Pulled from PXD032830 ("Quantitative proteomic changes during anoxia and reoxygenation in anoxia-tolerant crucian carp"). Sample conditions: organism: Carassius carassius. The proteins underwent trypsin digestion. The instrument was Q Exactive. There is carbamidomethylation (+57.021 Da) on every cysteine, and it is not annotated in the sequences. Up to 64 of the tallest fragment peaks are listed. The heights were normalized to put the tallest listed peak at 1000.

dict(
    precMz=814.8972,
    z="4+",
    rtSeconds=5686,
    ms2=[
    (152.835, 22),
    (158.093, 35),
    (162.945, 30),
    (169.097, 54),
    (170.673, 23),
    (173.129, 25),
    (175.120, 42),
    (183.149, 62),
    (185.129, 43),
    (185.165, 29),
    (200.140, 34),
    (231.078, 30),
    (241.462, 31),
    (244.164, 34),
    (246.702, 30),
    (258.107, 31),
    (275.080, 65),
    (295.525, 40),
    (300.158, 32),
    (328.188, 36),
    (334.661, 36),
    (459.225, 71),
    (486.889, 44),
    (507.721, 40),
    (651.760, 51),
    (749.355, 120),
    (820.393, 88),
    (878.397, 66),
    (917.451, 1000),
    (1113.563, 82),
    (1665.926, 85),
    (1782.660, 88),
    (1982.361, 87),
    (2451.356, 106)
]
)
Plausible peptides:
1) AAADLTSYCEAHAKEDPLLSPVPASENPFR [0.60]
Marked peaks: 917.451 = y8; 749.355 = y6; 820.393 = y7; 1113.563 = y10; 459.225 = y8^2; 169.097 = int(PA); 175.120 = y1; 158.093 = y1-NH3; 200.140 = int(AK); 258.107 = int(AAD)